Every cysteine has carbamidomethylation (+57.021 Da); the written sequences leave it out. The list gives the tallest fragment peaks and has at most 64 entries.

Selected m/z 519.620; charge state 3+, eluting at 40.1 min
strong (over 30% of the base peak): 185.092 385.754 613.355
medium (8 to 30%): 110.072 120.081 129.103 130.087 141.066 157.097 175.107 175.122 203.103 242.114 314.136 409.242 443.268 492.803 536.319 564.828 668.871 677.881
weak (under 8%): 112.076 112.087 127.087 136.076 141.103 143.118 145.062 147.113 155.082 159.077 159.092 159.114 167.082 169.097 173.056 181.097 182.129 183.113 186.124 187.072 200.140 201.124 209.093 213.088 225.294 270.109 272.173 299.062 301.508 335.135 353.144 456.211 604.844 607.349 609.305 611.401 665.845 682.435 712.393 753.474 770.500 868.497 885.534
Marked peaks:
175.12: y1+
770.50: y7+
385.75: y7++
885.53: y8+
443.27: y8++
492.80: y9++
536.32: y10++
564.83: y11++
613.36: y12++
409.24: y12+++
677.88: y13++
203.10: b2+
611.40: y5-NH3+
682.44: y6-NH3+
753.47: y7-NH3+
868.50: y8-NH3+
604.84: y12-NH3++
668.87: y13-H2O++
185.09: b2-H2O+
314.14: b3-H2O+
175.11: a2+
127.09: int. PG-CO
145.06: int. GS
155.08: int. PG
159.08: int. DA-CO
187.07: int. DA
242.11: int. PGS
456.21: int. PGSVD
112.09: imm R-NH3
ID: TTEPGSVDAAALLRR (near certain, 99%)
Mods: none; Theoretical neutral mass: 1555.8318 Da; Matched intensity: 65%; Bond coverage: 8 of 14; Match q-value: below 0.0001; Measured neutral mass: 1555.838 Da; Residues the ladder does not order: A9-R14

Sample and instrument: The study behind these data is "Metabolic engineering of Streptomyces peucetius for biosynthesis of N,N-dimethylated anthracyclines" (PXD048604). The sample under study is from Streptomyces peucetius subsp. caesius. The peptides come from proteins digested with trypsin. Run on Q Exactive HF, fragmented with HCD.